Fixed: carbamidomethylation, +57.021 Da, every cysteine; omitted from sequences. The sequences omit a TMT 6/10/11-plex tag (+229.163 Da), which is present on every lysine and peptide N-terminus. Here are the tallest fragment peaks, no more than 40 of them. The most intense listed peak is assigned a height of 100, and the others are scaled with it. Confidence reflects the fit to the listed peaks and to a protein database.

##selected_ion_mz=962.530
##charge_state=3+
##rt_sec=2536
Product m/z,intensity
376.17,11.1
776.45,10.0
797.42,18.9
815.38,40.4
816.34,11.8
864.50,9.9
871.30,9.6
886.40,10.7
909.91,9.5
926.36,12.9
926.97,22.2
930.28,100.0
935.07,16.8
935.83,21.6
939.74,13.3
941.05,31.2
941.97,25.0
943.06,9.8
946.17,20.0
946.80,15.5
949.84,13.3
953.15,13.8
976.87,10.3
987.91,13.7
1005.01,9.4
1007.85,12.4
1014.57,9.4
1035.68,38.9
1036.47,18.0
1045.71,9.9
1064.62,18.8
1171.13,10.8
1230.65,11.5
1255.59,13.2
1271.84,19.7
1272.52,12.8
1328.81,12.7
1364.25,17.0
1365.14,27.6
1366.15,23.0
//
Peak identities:
| m/z | ion |
|---|---|
| 376.17 | y1+ |
| 815.38 | y5+ |
| 926.97 | y11++ |
| 1007.85 | y12++ |
| 1064.62 | y13++ |
| 1171.13 | y15++ |
| 1272.52 | y16++ |
| 1035.68 | b12++ |
| 1255.59 | b16++ |
| 797.42 | y9++ or y5-H2O+ |
| 816.34 | y5+ isotope |
Candidates, best first:
1) IW(ox)NVIYEENCFKPQTIK, probable, 85%
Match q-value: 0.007; Measured neutral mass: 2884.568 Da; Residues whose order the peaks leave open: N3-V4, E7-K12, P13-I16

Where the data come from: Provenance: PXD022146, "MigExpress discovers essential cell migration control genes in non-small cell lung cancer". Sample organism: Homo sapiens. Experimental condition: material: cultured cells (cell lysate); medium: RPMI with 10% FBS. Digestion enzyme: trypsin. The mass spectrometer used was Orbitrap Fusion Lumos, with CID as the fragmentation method. Fragments were measured at unit resolution, so match them within 0.5 m/z.